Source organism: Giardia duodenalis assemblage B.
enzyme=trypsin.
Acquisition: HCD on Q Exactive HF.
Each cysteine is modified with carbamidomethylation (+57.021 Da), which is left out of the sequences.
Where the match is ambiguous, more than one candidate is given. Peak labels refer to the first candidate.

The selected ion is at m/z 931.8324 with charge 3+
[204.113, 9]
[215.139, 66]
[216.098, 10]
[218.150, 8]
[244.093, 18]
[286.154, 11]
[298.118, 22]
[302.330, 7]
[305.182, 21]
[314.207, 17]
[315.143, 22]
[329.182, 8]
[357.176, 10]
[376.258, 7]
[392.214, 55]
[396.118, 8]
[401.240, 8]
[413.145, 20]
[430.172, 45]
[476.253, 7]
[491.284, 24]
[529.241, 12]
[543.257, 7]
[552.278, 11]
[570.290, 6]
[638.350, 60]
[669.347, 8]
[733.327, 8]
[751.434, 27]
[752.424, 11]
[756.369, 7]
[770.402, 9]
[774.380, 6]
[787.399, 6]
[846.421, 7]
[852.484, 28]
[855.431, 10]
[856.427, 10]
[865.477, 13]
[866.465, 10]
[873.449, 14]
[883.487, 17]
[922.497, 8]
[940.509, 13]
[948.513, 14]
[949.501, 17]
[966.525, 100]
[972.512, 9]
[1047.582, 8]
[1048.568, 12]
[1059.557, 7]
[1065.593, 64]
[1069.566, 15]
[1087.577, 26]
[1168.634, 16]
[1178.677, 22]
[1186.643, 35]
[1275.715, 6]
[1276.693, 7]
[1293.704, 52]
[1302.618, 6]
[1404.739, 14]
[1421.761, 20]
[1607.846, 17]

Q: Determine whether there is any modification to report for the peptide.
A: None.

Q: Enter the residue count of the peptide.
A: 26 residues in total.

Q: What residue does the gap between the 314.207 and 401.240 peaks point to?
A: Observed 87.033, residue mass 87.032, matched to serine (S).

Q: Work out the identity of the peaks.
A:
- y(2), 218.150
- y(3), 305.182
- y(4), 392.214
- y(5), 491.284
- y(6), 638.350
- y(7), 751.434
- y(8), 852.484
- y(9), 966.525
- y(10), 1065.593
- y(11), 1178.677
- y(12), 1293.704
- y(13), 1421.761
- y(14), 1607.846
- b(2), 215.139
- b(3), 314.207
- b(4), 401.240
- b(8), 770.402
- b(9), 883.487
- b(10), 940.509
- b(11), 1087.577
- b(12), 1186.643
- y(9)-H2O, 948.513
- y(9)-NH3, 949.501
- y(10)-H2O, 1047.582
- y(10)-NH3, 1048.568
- y(13)-NH3, 1404.739
- b(9)-H2O, 865.477
- b(9)-NH3, 866.465
- b(10)-H2O, 922.497
- b(11)-H2O, 1069.566
- internal NT, 216.098
- internal QD, 244.093
- internal VW, 286.154
- internal WQ, 315.143
- internal NTL, 329.182
- internal QDL, 357.176
- internal WQD, 430.172
- internal NTIF, 476.253
- internal VWQD, 529.241
- internal WQDL, 543.257

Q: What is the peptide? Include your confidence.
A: TLVSGPNTLGFVWQDLVNTIFVSSAK
Probability correct: 0.99
Runners-up: none in contention

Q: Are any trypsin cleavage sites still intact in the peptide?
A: None were missed.

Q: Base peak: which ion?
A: For m/z 966.525, the assignment is y(9): the last 9 residues (NTIFVSSAK), charge 1+.